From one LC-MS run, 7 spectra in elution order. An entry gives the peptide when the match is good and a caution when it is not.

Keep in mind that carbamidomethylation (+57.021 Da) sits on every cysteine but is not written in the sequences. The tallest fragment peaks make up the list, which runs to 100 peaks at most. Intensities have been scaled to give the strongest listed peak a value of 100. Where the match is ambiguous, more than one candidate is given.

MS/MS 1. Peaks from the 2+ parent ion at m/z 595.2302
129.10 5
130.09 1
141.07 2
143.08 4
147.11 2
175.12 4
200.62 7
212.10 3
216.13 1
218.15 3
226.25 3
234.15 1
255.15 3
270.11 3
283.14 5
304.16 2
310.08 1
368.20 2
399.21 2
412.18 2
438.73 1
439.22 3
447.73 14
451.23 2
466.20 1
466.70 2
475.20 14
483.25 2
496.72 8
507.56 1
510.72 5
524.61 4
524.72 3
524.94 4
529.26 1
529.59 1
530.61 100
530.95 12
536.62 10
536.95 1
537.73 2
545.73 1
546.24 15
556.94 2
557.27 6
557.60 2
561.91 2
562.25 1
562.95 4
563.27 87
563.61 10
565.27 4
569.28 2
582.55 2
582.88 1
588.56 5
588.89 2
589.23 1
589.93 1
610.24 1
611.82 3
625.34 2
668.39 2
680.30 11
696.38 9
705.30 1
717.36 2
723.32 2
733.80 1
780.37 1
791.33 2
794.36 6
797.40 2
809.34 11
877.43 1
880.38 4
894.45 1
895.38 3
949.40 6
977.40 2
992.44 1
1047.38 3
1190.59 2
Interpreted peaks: 175.12: y1 | 304.16: y2 | 451.23: y3 | 565.27: y4 | 680.30: y5 | 809.34: y6 | 880.38: y7 | 1047.38: y8 | 143.08: b2 | 310.08: b3 | 791.33: y6-18 | 949.40: y8-98 | 475.20: y8-98^2+ | 510.72: y9-98^2+ | 212.10: b3-98 | 283.14: b4-98 | 412.18: b5-98 | 546.24: parent-98^2+
Best hit: AAS[+79.9663]AEDNFER, very strong, 99%
Intensity explained: 20%; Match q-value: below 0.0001; Neutral mass: 1188.446 Da

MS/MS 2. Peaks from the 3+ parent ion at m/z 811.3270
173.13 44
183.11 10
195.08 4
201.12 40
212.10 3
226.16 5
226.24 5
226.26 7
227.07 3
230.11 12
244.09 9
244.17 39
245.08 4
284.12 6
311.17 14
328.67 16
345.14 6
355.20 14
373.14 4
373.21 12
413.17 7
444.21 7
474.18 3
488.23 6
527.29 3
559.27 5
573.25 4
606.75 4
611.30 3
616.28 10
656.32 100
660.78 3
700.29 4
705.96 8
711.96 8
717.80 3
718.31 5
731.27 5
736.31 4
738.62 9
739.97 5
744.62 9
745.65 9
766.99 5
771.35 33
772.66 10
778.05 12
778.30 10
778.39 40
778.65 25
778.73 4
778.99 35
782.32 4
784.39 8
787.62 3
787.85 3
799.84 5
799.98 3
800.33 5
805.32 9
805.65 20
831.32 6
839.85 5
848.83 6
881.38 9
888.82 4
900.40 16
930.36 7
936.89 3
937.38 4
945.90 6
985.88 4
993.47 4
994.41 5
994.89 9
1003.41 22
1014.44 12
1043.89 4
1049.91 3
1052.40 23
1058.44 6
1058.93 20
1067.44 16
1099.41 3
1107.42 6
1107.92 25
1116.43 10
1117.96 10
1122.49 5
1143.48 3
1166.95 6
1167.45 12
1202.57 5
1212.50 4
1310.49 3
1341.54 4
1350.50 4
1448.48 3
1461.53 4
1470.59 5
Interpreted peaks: 244.17: y2 | 373.21: y3 | 488.23: y4 | 559.27: y5 | 656.32: y6 | 328.67: y6^2+ | 771.35: y7 | 900.40: y8 | 1014.44: y9 | 1143.48: y10 | 1310.49: y11 | 848.83: y14^2+ | 930.36: y15^2+ | 994.89: y16^2+ | 1052.40: y17^2+ | 1116.43: y18^2+ | 744.62: y18^3+ | 1166.95: y19^2+ | 778.30: y19^3+ | 201.12: b2 | 444.21: b4 | 573.25: b5 | 736.31: b6 | 1122.49: b9 | 831.32: b13^2+ | 888.82: b14^2+ | 226.16: y2-18 | 355.20: y3-18 | 1212.50: y11-98 | 606.75: y11-98^2+ | 1341.54: y12-98 | 1470.59: y13-98 | 799.84: y14-98^2+ | 881.38: y15-98^2+ | 945.90: y16-98^2+ | 985.88: y16-18^2+ | 1003.41: y17-98^2+ | 1043.89: y17-17^2+ | 1067.44: y18-98^2+ | 1107.42: y18-18^2+ | 1107.92: y18-17^2+ | 1117.96: y19-98^2+ | 183.11: b2-18 | 311.17: b3-18 | 718.31: b6-18 | 660.78: b11-98^2+ | 717.80: b12-98^2+ | 782.32: b13-98^2+ | 839.85: b14-98^2+ | 173.13: a2 | 805.32: parent-18^3+ | 805.65: parent-17^3+ | 212.10: int. TQ-18 | 227.07: int. DE-18 | 230.11: int. TQ | 244.09: int. QD | 245.08: int. DE | 284.12: int. DPA | 345.14: int. TQD | 373.14: int. QDE | 413.17: int. EDPA | 474.18: int. TQDE | 1167.45: y19^2+ isotope
Best hit: VTQDEYKEES[+79.9663]ENEDPADEPK, very strong, 99%
Intensity explained: 71%; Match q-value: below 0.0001; Neutral mass: 2430.959 Da

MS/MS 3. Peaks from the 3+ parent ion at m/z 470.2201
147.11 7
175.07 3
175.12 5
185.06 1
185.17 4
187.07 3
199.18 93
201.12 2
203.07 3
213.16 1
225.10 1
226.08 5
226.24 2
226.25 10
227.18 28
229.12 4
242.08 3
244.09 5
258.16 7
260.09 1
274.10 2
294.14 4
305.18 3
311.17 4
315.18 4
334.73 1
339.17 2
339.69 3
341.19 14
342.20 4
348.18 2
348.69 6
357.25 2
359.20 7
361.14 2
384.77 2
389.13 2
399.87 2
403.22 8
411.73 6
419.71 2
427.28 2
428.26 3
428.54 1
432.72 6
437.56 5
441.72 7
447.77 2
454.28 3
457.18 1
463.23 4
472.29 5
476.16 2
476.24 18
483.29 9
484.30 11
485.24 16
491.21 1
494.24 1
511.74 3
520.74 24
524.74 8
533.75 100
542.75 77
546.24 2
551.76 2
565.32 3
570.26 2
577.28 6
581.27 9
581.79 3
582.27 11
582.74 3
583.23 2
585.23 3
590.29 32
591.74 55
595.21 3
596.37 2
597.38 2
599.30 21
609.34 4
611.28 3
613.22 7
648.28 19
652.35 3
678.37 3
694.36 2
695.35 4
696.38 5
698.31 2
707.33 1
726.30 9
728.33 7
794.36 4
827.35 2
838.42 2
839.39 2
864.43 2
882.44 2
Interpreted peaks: 175.12: y1 | 457.18: y3 | 570.26: y4 | 707.33: y5 | 794.36: y6 | 591.74: y10^2+ | 648.28: y11^2+ | 227.18: b2 | 342.20: b3 | 839.39: b8 | 258.16: y2-98 | 359.20: y3-98 | 472.29: y4-98 | 609.34: y5-98 | 305.18: y5-98^2+ | 696.38: y6-98 | 348.69: y6-98^2+ | 882.44: y8-98 | 441.72: y8-98^2+ | 485.24: y9-98^2+ | 542.75: y10-98^2+ | 582.74: y10-18^2+ | 583.23: y10-17^2+ | 599.30: y11-98^2+ | 199.18: a2 | 437.56: parent-98^3+ | 175.07: int. DS-28 | 185.06: int. DS-18 | 187.07: int. GE | 201.12: int. LD-28 | 203.07: int. DS | 225.10: int. SH | 229.12: int. LD | 242.08: int. DSG-18 | 260.09: int. DSG | 274.10: int. SGE | 361.14: int. SGES | 389.13: int. DSGE
Best hit: LLDSGESHITT[+79.9663]R, strong, 85% or LLDSGESHIT[+79.9663]TR, very weak, 15%
Intensity explained: 50%; Neutral mass: 1407.638 Da

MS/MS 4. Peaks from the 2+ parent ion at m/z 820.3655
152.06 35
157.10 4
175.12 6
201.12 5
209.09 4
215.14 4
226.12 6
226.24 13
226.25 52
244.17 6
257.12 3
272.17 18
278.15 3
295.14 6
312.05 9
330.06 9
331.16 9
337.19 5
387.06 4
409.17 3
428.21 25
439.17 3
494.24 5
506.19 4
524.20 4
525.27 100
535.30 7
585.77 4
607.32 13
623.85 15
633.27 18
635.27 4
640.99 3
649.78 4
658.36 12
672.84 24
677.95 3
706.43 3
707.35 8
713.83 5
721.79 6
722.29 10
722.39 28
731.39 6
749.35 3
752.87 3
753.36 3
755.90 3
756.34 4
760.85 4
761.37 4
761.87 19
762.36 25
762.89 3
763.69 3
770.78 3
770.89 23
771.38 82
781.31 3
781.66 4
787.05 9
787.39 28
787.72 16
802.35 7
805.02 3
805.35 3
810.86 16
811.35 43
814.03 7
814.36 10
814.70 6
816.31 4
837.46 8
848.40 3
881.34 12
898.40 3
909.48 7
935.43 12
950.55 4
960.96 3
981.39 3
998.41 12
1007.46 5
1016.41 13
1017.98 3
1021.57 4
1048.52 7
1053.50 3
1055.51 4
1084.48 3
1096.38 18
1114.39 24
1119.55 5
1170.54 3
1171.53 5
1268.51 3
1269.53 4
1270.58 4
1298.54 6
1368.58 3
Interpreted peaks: 175.12: y1 | 272.17: y2 | 439.17: y3 | 633.27: y5 | 761.37: y6 | 848.40: y7 | 935.43: y8 | 1048.52: y9 | 1119.55: y10 | 672.84: y12^2+ | 756.34: y13^2+ | 1007.46: b10 | 535.30: y5-98 | 837.46: y8-98 | 950.55: y9-98 | 1021.57: y10-98 | 623.85: y12-98^2+ | 707.35: y13-98^2+ | 295.14: b4-98 | 494.24: b6-98 | 607.32: b7-98 | 909.48: b10-98 | 1270.58: b13-98 | 771.38: parent-98^2+
Best hit: GAS[+79.9663]PQAISSKPPS[+79.9663]PR, very strong, 99%
Intensity explained: 26%; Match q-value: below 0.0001; Neutral mass: 1638.716 Da

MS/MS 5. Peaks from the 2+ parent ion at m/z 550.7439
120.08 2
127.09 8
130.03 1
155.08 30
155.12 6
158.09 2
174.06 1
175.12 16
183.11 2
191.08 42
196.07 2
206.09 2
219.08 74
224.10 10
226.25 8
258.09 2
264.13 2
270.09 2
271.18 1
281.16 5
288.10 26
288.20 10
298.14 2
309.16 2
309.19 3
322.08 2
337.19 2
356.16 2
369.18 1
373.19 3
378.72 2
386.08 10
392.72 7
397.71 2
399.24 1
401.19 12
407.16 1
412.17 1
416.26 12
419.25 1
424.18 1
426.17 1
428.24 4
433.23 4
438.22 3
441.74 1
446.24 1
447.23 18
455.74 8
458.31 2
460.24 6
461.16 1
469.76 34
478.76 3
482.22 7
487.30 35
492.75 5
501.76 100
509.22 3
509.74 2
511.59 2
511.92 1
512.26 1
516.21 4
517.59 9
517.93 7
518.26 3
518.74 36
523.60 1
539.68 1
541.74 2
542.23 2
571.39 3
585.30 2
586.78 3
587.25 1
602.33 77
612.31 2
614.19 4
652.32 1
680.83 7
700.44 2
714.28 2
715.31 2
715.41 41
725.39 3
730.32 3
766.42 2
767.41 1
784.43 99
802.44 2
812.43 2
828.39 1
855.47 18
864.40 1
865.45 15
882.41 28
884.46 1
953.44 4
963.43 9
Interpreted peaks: 175.12: y1 | 288.20: y2 | 416.26: y3 | 487.30: y4 | 602.33: y5 | 715.41: y6 | 882.41: y7 | 953.44: y8 | 219.08: b2 | 386.08: b3 | 614.19: b5 | 158.09: y1-17 | 271.18: y2-17 | 399.24: y3-17 | 585.30: y5-17 | 784.43: y7-98 | 864.40: y7-18 | 392.72: y7-98^2+ | 855.47: y8-98 | 428.24: y8-98^2+ | 155.08: b2-64 | 288.10: b3-98 | 322.08: b3-64 | 401.19: b4-98 | 516.21: b5-98 | 587.25: b6-98 | 715.31: b7-98 | 828.39: b8-98 | 191.08: a2 | 501.76: parent-98^2+ | 518.74: parent-64^2+ | 541.74: parent-18^2+ | 542.23: parent-17^2+
Best hit: M[+15.9949]AS[+79.9663]IDAQLR, very strong, 99%
Intensity explained: 73%; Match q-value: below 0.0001; Neutral mass: 1099.473 Da

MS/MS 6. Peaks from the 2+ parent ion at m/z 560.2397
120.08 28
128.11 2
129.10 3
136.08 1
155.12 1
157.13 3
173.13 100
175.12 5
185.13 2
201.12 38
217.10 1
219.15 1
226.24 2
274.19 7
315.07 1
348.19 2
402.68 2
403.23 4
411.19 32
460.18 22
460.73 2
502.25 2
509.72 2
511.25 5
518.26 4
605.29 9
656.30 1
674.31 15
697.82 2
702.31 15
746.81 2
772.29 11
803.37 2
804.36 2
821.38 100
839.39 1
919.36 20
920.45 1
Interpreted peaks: 175.12: y1 | 274.19: y2 | 403.23: y3 | 518.26: y4 | 605.29: y5 | 772.29: y6 | 919.36: y7 | 460.18: y7^2+ | 509.72: y8^2+ | 201.12: b2 | 348.19: b3 | 674.31: y6-98 | 821.38: y7-98 | 411.19: y7-98^2+ | 920.45: y8-98 | 460.73: y8-98^2+ | 173.13: a2 | 511.25: parent-98^2+ | 315.07: int. FS[+79.9663] | 120.08: F immonium
Best hit: TVFS[+79.9663]SDEVR, very strong, 99%
Intensity explained: 90%; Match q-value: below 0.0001; Neutral mass: 1118.465 Da

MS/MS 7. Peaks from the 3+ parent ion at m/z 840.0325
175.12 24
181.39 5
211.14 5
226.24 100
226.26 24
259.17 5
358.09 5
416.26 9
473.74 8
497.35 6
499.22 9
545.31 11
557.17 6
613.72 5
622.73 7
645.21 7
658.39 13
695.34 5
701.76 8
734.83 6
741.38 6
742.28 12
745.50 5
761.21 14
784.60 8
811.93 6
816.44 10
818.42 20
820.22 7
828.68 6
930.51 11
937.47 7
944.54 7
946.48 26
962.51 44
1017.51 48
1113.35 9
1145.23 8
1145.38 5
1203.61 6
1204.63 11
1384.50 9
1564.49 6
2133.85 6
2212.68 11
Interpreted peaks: 175.12: y1 | 416.26: y3 | 545.31: y4 | 658.39: y5 | 818.42: y6 | 946.48: y7 | 473.74: y7^2+ | 1017.51: y8 | 1203.61: y10 | 761.21: b6 | 1113.35: b10-18 | 1384.50: b13-18
Best hit: TTS[+79.9663]M[+15.9949]EDPDGTLASVAQCIEQLR, very weak, 35% or T[+79.9663]TSM[+15.9949]EDPDGTLASVAQCIEQLR, very weak, 35% or TT[+79.9663]SM[+15.9949]EDPDGTLASVAQCIEQLR, very weak, 20%
Neutral mass: 2517.076 Da

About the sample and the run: In terms of species, the sample is from Arabidopsis thaliana. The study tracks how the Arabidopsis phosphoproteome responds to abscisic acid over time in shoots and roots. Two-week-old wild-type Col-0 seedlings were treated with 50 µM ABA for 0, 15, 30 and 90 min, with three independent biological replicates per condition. Sample details: strain: Col-0; genotype: wild type; material: shoot; treatment: abscisic acid (ABA); dose: 50 µM; time: 90 min; extract: phosphopeptide enrichment (HAMMOC). Proteolysis: trypsin. Measured on Q Exactive (HCD).